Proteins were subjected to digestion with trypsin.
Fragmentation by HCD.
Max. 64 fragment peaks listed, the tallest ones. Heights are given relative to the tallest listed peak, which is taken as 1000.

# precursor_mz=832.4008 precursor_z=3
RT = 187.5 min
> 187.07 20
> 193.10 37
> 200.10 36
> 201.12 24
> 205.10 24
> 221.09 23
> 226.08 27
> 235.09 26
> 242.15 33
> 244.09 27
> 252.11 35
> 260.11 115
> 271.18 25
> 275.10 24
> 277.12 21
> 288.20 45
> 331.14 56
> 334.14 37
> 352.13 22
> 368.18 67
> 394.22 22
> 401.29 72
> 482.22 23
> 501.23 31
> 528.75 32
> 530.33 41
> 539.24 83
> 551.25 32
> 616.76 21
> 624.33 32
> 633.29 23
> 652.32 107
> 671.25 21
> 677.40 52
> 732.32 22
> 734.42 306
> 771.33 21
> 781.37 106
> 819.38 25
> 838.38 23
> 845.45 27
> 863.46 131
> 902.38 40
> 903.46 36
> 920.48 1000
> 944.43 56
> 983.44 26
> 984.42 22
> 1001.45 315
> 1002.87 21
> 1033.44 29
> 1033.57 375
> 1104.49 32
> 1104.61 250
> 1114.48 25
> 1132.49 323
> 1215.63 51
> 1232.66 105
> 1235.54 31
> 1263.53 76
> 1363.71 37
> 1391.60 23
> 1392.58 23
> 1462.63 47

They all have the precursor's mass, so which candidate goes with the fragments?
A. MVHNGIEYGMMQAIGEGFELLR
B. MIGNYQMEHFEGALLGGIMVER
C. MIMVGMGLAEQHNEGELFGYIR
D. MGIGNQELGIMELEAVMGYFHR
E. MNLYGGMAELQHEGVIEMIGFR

A; MVHNGIEYGMMQAIGEGFELLR. Totals of matched b and y ions: 25 for A, 0 for B, 3 for C, 0 for D and 0 for E.

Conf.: 0.99
Peak assignments: 187.07 (int(GE)); 193.10 (int(YG-CO)); 200.10 (int(QA)); 205.10 (int(GF)); 221.09 (int(YG)); 226.08 (int(GEG-H2O)); 242.15 (int(AIG)); 244.09 (int(GEG)); 252.11 (int(HN)); 260.11 (int(MQ)); 271.18 (y2-NH3); 277.12 (int(FE)); 288.20 (y2); 331.14 (int(MQA)); 334.14 (int(EGF)); 352.13 (int(YGM)); 368.18 (b3); 401.29 (y3); 482.22 (b4); 501.23 (b9++); 530.33 (y4); 539.24 (b5); 624.33 (a6); 652.32 (b6); 677.40 (y5); 734.42 (y6); 781.37 (b7); 845.45 (y7-H2O); 863.46 (y7); 903.46 (y8-NH3); 920.48 (y8); 944.43 (b8); 983.44 (b18++); 984.42 (b9-NH3); 1001.45 (b9); 1033.57 (y9); 1104.49 (b20++); 1104.61 (y10); 1114.48 (b10-H2O); 1132.49 (b10); 1215.63 (y11-NH3); 1232.66 (y11); 1235.54 (a11); 1263.53 (b11); 1363.71 (y12); 1391.60 (b12); 1462.63 (b13)